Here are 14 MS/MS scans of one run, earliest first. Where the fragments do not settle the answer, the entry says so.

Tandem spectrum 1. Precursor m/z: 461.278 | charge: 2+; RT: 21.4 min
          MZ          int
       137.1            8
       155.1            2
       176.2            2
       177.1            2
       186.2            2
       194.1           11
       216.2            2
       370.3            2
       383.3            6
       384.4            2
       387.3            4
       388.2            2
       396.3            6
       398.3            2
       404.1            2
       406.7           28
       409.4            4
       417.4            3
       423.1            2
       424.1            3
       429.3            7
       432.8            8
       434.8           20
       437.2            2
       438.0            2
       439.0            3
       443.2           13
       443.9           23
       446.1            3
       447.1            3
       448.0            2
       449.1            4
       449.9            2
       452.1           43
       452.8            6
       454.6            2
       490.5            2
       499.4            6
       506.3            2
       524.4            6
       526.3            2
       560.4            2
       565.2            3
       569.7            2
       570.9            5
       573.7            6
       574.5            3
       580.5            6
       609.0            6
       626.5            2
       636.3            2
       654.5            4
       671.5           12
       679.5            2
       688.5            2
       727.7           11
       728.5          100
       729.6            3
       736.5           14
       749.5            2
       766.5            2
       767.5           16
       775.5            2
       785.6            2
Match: GK[Label:13C(6)15N(2)]GFQGAIK[Label:13C(6)15N(2)]
Confidence in the match: confident
Annotation:
177.1  b2-NH3+
194.1  b2+
370.3  a4+
396.3  y4+
398.3  b4+
452.1  precursor-H2O++
524.4  y5+
526.3  b5+
636.3  b7-H2O+
671.5  y6+
728.5  y7+
729.6  y7+ M+1
749.5  b8-H2O+
767.5  b8+

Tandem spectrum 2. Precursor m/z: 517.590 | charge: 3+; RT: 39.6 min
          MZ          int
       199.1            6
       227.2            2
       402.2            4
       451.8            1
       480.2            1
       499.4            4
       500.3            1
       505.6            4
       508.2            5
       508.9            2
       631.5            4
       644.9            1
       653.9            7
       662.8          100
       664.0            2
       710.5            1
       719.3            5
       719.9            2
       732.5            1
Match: LIGGC[Carbamidomethyl]C[Carbamidomethyl]GTTPEHIK[Label:13C(6)15N(2)]
Confidence in the match: fairly confident
Annotation:
199.1  a2+
227.2  b2+
631.5  y5+
653.9  y12-H2O++
662.8  y12++
719.3  y13++

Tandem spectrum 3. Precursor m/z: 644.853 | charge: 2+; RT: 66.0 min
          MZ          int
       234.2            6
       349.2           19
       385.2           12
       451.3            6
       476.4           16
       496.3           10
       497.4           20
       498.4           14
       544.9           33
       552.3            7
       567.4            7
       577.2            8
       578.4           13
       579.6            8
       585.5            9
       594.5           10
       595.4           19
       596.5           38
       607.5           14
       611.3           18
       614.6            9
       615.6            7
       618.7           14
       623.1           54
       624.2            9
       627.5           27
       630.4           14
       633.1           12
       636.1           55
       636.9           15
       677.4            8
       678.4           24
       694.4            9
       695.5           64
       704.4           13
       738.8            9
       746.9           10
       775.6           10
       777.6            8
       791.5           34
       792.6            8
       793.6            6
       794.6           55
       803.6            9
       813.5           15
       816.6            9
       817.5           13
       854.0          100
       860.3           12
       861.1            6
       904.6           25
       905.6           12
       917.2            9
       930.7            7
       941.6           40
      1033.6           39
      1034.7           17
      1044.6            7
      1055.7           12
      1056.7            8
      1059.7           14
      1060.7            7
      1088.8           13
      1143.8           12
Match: [Delta:H(2)C(2)]-TKEIISDIESK
Confidence in the match: fairly confident
Annotation:
234.2  y2+
385.2  b3+
476.4  y4+
498.4  b4+
611.3  b5+
636.1  precursor-H2O++
678.4  y6+
791.5  y7+
792.6  y7+ M+1
813.5  b7+
904.6  y8+
905.6  y8+ M+1
1033.6  y9+
1034.7  y9+ M+1
1055.7  b9+
1056.7  b9+ M+1

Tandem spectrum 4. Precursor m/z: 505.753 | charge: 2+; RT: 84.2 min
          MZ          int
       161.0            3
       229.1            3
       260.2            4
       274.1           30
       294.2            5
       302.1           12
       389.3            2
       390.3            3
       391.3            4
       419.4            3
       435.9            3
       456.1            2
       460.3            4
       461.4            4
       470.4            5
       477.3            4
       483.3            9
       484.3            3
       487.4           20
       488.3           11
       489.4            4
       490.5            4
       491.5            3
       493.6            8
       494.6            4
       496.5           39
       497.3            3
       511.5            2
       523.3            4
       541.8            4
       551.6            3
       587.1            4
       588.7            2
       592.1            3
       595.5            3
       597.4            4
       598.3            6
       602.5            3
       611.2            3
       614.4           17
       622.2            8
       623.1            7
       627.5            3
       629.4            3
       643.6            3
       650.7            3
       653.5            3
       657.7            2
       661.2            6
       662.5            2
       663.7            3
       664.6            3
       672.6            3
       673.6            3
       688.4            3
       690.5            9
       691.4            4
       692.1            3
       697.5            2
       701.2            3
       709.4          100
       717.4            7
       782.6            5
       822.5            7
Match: [Carbamidomethyl]-MISVNDFK
Confidence in the match: fairly confident
Annotation:
274.1  a2+
294.2  y2+
302.1  b2+
389.3  b3+
391.3  y3-H2O+
470.4  b4-H2O+
488.3  b4+
489.4  b4+ M+1
496.5  precursor-H2O++
523.3  y4+
709.4  y6+
717.4  b6+
822.5  y7+

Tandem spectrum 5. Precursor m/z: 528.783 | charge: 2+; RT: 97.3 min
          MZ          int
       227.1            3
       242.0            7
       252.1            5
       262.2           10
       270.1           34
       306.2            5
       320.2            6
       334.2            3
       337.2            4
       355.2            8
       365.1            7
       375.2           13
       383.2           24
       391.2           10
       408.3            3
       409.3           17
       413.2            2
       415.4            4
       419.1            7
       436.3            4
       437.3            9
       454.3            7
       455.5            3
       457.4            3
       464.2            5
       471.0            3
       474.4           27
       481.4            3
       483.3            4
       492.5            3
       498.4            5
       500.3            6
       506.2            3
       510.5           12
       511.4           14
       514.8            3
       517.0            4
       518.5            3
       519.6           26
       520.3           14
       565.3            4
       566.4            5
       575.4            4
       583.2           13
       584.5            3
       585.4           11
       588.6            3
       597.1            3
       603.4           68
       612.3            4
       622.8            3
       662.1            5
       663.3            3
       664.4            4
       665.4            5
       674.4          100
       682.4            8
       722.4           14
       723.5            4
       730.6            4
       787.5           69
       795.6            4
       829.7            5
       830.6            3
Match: [Delta:H(2)C(2)]-ENLAEVLDK
Confidence in the match: leaning
Annotation:
242.0  a2+
252.1  b2-H2O+
262.2  y2+
270.1  b2+
355.2  a3+
365.1  b3-H2O+
375.2  y3+
383.2  b3+
436.3  b4-H2O+
437.3  b4-NH3+
454.3  b4+
474.4  y4+
519.6  precursor-H2O++
565.3  b5-H2O+
583.2  b5+
585.4  y5-H2O+
603.4  y5+
664.4  b6-H2O+
665.4  b6-NH3+
674.4  y6+
682.4  b6+
787.5  y7+
795.6  b7+

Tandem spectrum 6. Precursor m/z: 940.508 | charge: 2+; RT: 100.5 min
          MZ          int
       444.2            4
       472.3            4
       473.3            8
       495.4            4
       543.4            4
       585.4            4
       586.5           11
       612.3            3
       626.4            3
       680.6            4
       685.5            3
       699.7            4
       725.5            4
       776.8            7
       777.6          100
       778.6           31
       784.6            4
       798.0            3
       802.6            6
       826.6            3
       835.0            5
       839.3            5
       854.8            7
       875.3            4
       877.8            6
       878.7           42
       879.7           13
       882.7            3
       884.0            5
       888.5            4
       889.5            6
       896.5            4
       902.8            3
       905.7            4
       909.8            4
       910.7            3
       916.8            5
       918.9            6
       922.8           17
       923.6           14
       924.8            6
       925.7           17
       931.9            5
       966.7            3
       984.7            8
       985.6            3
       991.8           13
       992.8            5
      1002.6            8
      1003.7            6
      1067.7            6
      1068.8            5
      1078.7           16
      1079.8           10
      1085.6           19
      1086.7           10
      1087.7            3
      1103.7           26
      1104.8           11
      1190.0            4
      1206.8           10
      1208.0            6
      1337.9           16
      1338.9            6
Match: ALGSDVMQSLTPGQQVIK[Label:13C(6)15N(2)]
Confidence in the match: confident
Annotation:
444.2  b5+
495.4  y4+
543.4  b6+
680.6  y6+
777.6  y7+
778.6  y7+ M+1
784.6  b8-H2O+
802.6  b8+
878.7  y8+
879.7  y8+ M+1
889.5  b9+
984.7  b10-H2O+
991.8  y9+
992.8  y9+ M+1
1002.6  b10+
1003.7  b10+ M+1
1078.7  y10+
1079.8  y10+ M+1
1085.6  b11-H2O+
1086.7  b11-H2O+ M+1
1103.7  b11+
1104.8  b11+ M+1
1206.8  y11+
1208.0  y11+ M+1
1337.9  y12+
1338.9  y12+ M+1

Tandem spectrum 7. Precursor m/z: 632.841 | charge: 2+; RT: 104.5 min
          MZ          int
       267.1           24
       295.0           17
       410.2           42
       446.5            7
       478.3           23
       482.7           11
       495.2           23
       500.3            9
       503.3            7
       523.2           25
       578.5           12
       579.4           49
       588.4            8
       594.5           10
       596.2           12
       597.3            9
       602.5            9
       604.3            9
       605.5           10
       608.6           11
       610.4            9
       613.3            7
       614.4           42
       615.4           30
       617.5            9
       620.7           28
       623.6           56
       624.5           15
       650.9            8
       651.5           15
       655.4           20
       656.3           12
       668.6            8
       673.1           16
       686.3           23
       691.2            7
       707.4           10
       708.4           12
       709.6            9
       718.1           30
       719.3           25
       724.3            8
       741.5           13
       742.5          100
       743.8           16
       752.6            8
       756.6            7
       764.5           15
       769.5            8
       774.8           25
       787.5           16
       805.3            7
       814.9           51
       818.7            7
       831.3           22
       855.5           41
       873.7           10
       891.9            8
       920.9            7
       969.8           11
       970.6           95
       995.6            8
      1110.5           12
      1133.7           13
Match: MYDLYTPLIK[Label:13C(6)15N(2)]
Confidence in the match: tentative
Lower-ranked matches: MYDIYTPLIK[Label:13C(6)15N(2)], tentative
Annotation for the first candidate:
267.1  a2+
295.0  b2+
410.2  b3+
478.3  y4+
495.2  a4+
523.2  b4+
579.4  y5+
623.6  precursor-H2O++
686.3  b5+
742.5  y6+
769.5  b6-H2O+
787.5  b6+
855.5  y7+
970.6  y8+
1110.5  b9+
1133.7  y9+

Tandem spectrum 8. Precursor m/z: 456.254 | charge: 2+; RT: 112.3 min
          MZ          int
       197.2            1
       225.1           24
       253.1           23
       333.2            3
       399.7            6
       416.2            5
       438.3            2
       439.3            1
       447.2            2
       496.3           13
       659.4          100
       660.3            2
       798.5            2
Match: no peptide assigned

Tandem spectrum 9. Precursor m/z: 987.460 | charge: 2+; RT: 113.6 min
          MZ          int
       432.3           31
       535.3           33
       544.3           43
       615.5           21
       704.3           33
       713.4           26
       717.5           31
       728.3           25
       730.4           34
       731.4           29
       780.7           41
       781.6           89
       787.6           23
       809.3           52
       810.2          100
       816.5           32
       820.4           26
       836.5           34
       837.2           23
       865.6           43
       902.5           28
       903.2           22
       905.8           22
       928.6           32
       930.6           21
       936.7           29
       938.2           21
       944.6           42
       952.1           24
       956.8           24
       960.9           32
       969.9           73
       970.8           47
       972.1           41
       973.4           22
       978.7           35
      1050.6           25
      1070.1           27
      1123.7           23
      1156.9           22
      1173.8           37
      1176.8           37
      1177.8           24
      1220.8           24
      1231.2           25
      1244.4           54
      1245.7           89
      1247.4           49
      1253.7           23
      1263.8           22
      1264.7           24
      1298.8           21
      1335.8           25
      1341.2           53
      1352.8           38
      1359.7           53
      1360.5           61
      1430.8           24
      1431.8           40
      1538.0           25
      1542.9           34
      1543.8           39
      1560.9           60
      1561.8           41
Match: no peptide assigned

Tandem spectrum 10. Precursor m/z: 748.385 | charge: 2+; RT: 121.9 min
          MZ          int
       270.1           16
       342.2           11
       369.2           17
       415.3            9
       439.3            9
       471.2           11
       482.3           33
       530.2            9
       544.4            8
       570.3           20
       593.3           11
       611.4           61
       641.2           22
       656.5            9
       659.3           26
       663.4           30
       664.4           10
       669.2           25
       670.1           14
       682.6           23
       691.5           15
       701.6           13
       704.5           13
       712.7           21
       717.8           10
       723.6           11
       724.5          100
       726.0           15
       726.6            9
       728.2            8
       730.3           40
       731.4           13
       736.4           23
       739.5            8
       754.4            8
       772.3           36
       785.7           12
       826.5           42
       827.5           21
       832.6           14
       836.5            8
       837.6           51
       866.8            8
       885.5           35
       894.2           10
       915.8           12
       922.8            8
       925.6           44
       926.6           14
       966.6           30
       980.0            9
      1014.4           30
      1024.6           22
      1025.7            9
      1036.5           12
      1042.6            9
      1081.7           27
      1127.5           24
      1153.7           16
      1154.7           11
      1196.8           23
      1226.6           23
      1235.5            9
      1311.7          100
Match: ALDDDEIIELVDK[Label:13C(6)15N(2)]
Confidence in the match: confident
Annotation:
270.1  y2+
369.2  y3+
415.3  b4+
482.3  y4+
530.2  b5+
593.3  y5-H2O+
611.4  y5+
656.5  y11++
659.3  b6+
724.5  y6+
739.5  precursor-H2O++
754.4  b7-H2O+
772.3  b7+
837.6  y7+
885.5  b8+
966.6  y8+
1014.4  b9+
1081.7  y9+
1127.5  b10+
1196.8  y10+
1226.6  b11+
1311.7  y11+

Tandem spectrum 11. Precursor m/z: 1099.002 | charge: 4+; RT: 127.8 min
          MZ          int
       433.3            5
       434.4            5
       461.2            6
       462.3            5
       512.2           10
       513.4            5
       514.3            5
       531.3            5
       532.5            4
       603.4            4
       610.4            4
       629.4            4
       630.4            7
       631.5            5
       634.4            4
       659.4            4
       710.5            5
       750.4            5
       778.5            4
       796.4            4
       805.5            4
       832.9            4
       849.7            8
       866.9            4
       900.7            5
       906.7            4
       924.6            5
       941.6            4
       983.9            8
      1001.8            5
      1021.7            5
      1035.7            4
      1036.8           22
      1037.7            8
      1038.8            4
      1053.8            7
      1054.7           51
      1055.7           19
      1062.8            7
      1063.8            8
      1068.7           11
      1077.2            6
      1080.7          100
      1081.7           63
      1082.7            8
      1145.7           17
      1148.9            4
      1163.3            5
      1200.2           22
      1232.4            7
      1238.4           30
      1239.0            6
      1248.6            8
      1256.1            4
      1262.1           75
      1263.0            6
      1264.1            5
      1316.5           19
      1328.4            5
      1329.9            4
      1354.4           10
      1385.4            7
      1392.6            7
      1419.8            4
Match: SMNNYADYAATQLQYYGLKPDSAEYDGNGTVWTHYAVSK via the M+1 peak
Confidence in the match: leaning
Lower-ranked matches: SMNNYADYAATQLQYYGLKPDSAEYDGN[Deamidated]GTVWTHYAVSK, doubtful
Annotation for the first candidate:
610.4  b5+
796.4  b7+
805.5  y7+
849.7  y15++
1163.3  y21++
1248.6  y11+
1262.1  y34+++
1354.4  y36+++ or b36+++
1419.8  y13+

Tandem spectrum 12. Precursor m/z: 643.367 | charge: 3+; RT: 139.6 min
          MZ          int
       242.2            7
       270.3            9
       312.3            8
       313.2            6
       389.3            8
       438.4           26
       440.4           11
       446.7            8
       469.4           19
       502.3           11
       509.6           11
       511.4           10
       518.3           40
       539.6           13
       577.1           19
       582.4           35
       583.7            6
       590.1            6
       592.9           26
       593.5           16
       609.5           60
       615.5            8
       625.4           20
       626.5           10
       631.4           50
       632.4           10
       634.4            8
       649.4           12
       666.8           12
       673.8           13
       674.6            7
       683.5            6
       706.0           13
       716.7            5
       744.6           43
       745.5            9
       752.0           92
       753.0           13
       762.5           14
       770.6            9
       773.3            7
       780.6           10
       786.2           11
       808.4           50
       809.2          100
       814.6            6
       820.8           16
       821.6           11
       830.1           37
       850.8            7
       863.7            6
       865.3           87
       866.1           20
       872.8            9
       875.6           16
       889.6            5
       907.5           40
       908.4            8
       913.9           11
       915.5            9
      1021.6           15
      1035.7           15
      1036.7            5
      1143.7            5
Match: [Carbamidomethyl]-IVQALPTIQYIIEQGGK
Confidence in the match: tentative
Annotation:
242.2  a2+
270.3  b2+
389.3  y4+
438.4  b8-H2O++
469.4  b4+
511.4  b9++
518.3  y5+
582.4  b5+
592.9  b10++
625.4  y11++
631.4  y6+
632.4  y6+ M+1
649.4  b11++
673.8  y12++
706.0  b12++
744.6  y7+
745.5  y7+ M+1
762.5  b7-H2O+
770.6  b13++
780.6  b7+
830.1  y15++
875.6  b8-H2O+
889.6  y8-H2O+
907.5  y8+
908.4  y8+ M+1
1021.6  b9+
1035.7  y9+
1036.7  y9+ M+1

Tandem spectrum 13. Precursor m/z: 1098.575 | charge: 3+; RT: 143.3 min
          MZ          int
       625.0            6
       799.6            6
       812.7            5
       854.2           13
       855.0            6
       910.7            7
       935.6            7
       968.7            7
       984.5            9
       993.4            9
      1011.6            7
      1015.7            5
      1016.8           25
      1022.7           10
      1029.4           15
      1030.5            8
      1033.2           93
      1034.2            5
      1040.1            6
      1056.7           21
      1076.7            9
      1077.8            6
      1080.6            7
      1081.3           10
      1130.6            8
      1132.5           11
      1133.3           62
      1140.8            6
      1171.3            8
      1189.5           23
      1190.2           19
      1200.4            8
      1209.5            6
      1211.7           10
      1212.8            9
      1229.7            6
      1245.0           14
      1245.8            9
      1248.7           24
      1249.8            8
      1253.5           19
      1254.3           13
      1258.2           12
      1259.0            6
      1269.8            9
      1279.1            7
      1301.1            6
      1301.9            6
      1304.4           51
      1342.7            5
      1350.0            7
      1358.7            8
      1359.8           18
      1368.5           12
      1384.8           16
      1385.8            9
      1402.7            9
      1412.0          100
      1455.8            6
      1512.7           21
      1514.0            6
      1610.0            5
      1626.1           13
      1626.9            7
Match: DLSGVSQTQISLPFISAGEN[Deamidated]GPLHLEVNLTR
Confidence in the match: fairly confident
Annotation:
625.0  y11++
984.5  y18++
1011.6  b10-H2O+
1022.7  y29+++
1029.4  b10+
1030.5  b10+ M+1
1033.2  y19++
1076.7  y9-H2O+
1077.8  y9-H2O+ M+1
1080.6  y20-H2O++
1133.3  y21++
1189.5  y22++
1211.7  b12-H2O+
1212.8  b12-H2O+ M+1
1229.7  b12+
1248.7  y11+
1249.8  y11+ M+1
1253.5  y23++
1304.4  y24++
1368.5  y25++
1412.0  y26++
1455.8  b14-H2O+

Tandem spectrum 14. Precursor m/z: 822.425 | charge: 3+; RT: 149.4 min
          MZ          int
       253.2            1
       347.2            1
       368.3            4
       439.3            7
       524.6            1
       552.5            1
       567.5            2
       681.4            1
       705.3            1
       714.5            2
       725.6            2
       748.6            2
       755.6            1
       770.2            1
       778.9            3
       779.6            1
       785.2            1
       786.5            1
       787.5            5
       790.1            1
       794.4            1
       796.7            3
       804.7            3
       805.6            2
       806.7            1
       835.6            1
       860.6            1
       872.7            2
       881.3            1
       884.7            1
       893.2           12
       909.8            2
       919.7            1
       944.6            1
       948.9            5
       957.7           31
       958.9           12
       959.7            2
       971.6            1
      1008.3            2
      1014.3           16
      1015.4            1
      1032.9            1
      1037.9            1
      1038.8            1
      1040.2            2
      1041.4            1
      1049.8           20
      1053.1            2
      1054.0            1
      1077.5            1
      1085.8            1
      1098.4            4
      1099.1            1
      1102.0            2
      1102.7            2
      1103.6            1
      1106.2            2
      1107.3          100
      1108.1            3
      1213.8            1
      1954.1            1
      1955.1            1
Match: [Delta:H(2)C(2)]-LIDALEDLEDVQNVFHNVDLK
Confidence in the match: fairly confident
Annotation:
368.3  b3+
439.3  b4+
725.6  y6+
796.7  b7+
893.2  y15++
948.9  y16-H2O++
957.7  y16++
1014.3  y17++
1049.8  y18++
1098.4  y19-H2O++
1107.3  y19++

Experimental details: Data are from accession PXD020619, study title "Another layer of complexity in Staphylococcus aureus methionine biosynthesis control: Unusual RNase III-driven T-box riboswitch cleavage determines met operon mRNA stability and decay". The sample material stems from Staphylococcus aureus subsp. aureus str. Newman. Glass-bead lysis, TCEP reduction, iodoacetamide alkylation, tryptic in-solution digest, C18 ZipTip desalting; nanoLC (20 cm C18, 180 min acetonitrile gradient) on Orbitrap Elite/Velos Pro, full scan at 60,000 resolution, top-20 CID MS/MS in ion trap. Digestion: trypsin. The fragments were produced by CID. MS2 resolution: low (0.5 m/z tolerance).